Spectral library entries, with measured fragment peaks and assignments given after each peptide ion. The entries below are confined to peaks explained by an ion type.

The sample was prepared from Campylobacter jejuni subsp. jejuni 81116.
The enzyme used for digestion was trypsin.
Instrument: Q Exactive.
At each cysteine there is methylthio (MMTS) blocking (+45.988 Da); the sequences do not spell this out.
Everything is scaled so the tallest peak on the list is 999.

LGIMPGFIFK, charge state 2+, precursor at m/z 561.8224
	104.0531 135 <immonium M>
	120.0809 372 <immonium F>
	129.1016 224 <y1-H2O>
	143.1177 207 <a2>
	147.1128 249 <y1>
	276.1703 32 <y2-H2O>
	284.1966 423 <b3>
	294.1809 253 <y2>
	302.1498 735 <int(PGF)>
	318.1797 60 <int(GFI)>
	387.2390 362 <a4>
	407.2649 150 <y3>
	415.2337 319 <b4>
	433.1902 77 <int(MPGF)>
	611.3559 114 <y5>
	708.4072 999 <y6>
	839.4465 299 <y7>
	952.5259 52 <y8>
	1009.5537 143 <y9>
Conf.: 0.99

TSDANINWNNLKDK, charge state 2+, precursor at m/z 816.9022
	129.1006 881 <y1-H2O>
	147.1129 331 <y1>
	161.0921 258 <a2>
	171.0791 310 <b2-H2O>
	189.0870 265 <b2>
	203.0659 103 <int(SD)>
	262.1397 449 <y2>
	286.1031 472 <b3-H2O>
	304.1138 616 <b3>
	342.1770 72 <int(NIN)>
	347.1552 49 <a4>
	372.2231 93 <y3-H2O>
	375.1485 172 <b4>
	390.2346 331 <y3>
	415.1747 97 <int(NWN)>
	472.1748 258 <b5-NH3>
	489.1926 248 <b5>
	503.3152 121 <y4>
	585.2553 102 <b6-NH3>
	602.2798 162 <b6>
	617.3631 197 <y5>
	731.4047 383 <y6>
	808.3875 72 <precursor-NH3++>
	917.4858 422 <y7>
	1014.4988 284 <y8-NH3>
	1031.5271 999 <y8>
	1144.6062 370 <y9>
	1258.6555 351 <y10>
	1329.6768 139 <y11>
	1444.7075 104 <y12>
Conf.: 0.99

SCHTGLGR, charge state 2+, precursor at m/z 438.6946
	110.0716 999 <immonium H>
	158.0923 93 <y1-NH3>
	175.1175 212 <y1>
	232.1403 34 <y2>
	287.0651 64 <int(CH)>
	311.6745 251 <y6-H2O++>
	320.6803 142 <y6++>
	386.1729 37 <y7-H2O++>
	395.1761 24 <y7++>
	402.2459 227 <y4>
	429.6888 33 <precursor-H2O++>
	503.2937 482 <y5>
	622.3426 33 <y6-H2O>
	640.3524 119 <y6>
Conf.: 0.99

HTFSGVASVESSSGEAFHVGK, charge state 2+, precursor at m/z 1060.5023
	110.0716 999 <immonium H>
	120.0805 602 <immonium F>
	147.1127 111 <y1>
	187.0711 32 <int(GE)>
	209.1405 71 <int(HV-CO)>
	237.1349 97 <int(HV)>
	239.1137 522 <b2>
	285.1320 56 <int(FH)>
	303.2024 97 <y3>
	356.1718 51 <int(AFH)>
	386.1834 60 <b3>
	440.2625 205 <y4>
	601.3079 86 <a6>
	611.2963 98 <b6-H2O>
	629.3062 157 <b6>
	658.3660 72 <y6>
	682.3276 53 <b7-H2O>
	700.3431 146 <b7>
	844.4388 64 <y8>
	886.4325 73 <b9>
	900.4037 94 <b18-H2O++>
	909.4064 237 <b18++>
	958.9349 99 <b19++>
	1015.4755 100 <b10>
	1051.5017 394 <precursor-H2O++>
	1105.5217 126 <y11>
	1216.5565 163 <y12-H2O>
	1234.5616 151 <y12>
	1420.6670 189 <y14>
	1491.7039 215 <y15>
	1533.6886 74 <b16>
	1647.7758 79 <y17>
	1662.7191 70 <b17-H2O>
	1680.7452 177 <b17>
	1734.8156 136 <y18>
	1881.9122 172 <y19>
Conf.: 0.99

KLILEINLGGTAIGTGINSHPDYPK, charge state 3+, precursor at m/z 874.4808
	110.0716 412 <immonium H>
	129.1011 999 <y1-H2O>
	136.0757 430 <immonium Y>
	227.1386 262 <y2-NH3>
	287.1366 60 <int(GGTA)>
	355.2656 152 <b3>
	407.2316 124 <y3>
	567.8448 64 <b11-H2O++>
	619.3080 529 <y5>
	643.3093 81 <y12++>
	738.3610 55 <y6-H2O>
	756.3712 122 <y6>
	824.5309 166 <b7>
	843.3999 118 <y7>
	937.6071 165 <b8>
	957.4456 229 <y8>
	1127.5504 240 <y10>
	1223.7321 193 <b12>
	1228.5854 162 <y11>
	1267.5916 140 <y12-H2O>
	1285.6173 598 <y12>
	1398.6765 197 <y13>
Conf.: 0.99